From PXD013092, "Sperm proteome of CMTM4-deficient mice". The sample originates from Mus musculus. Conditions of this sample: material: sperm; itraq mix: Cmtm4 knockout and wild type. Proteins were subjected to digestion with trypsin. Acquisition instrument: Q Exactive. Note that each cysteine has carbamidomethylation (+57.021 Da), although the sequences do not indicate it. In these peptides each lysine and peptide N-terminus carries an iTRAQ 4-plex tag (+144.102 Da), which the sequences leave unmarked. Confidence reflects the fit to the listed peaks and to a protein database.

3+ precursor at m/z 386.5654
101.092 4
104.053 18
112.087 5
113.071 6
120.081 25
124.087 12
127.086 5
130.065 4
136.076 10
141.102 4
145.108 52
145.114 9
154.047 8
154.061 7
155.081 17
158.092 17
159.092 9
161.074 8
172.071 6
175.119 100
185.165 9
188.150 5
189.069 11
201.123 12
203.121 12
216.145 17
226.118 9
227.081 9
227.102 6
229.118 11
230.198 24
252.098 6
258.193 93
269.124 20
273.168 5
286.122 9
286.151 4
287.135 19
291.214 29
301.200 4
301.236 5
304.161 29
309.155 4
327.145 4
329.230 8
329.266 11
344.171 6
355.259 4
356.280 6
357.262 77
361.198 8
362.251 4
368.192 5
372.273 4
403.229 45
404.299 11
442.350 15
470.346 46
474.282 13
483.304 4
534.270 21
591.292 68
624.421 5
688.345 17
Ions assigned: y1 (175.119), y2 (304.161), y3 (403.229), y4 (534.270), y5 (591.292), y6 (688.345), b1 (258.193), b2 (357.262), b3 (470.346), b5 (624.421), y1-17 (158.092), y2-18 (286.151), y2-17 (287.135), a1 (230.198), a2 (329.266), a3 (442.350), PG-28 internal (127.086), PG internal (155.081), GM-28 internal (161.074), GM internal (189.069), VE-28 internal (201.123), VE internal (229.118), PGM internal (286.122), imm. M (104.053), imm. R-17 (112.087), cleaved tag (145.108)
Interpretation: LVLPGMVER
Confidence: 0.70
Competing matches: IVLPGMVER, probability 0.30
Mass alone cannot separate the I and L versions.
Observed mass: 1156.674 Da